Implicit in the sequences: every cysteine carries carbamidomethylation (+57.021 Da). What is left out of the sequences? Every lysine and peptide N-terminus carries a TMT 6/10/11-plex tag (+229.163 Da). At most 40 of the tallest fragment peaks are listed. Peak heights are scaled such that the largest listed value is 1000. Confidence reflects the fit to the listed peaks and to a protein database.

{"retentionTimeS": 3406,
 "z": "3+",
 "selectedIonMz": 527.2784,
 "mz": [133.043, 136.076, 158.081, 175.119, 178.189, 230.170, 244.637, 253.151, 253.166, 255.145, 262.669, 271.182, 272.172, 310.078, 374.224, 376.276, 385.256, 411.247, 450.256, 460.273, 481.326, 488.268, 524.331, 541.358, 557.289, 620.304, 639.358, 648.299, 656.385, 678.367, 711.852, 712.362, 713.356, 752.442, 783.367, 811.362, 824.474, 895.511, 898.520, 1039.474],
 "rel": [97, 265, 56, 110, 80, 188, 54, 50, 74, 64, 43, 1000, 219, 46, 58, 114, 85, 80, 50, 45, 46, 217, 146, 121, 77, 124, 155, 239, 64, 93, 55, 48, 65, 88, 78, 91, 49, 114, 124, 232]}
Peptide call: SGNCYLDIRPR - 0.99
PTMs: only the fixed ones
Elemental formula: C64[13C]4H111N20[15N]O20S
Error: -0.4 ppm
Intensity explained: 74%
From protein: Fibrillin-1 (FBN1, P35555)
Protein's organism: Homo sapiens
Residues whose order the peaks leave open: S1-G2, I8-R9
Interpreted peaks: 133.043 (imm. C(cam)); 136.076 (imm. Y); 175.119 (y1); 230.170 (cleaved tag); 255.145 (y2-NH3); 262.669 (y4-NH3++); 271.182 (y4++); 272.172 (y2); 374.224 (b2); 411.247 (y3-NH3); 460.273 (a3); 488.268 (b3); 524.331 (y4-NH3); 541.358 (y4); 620.304 (a4); 639.358 (y5-NH3); 648.299 (b4); 656.385 (y5); 752.442 (y6-NH3); 783.367 (a5); 811.362 (b5); 1039.474 (b7)

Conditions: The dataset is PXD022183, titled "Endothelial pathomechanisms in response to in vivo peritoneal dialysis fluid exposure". The material is from Homo sapiens. Digestion protease: trypsin. These are HCD spectra acquired on Q Exactive.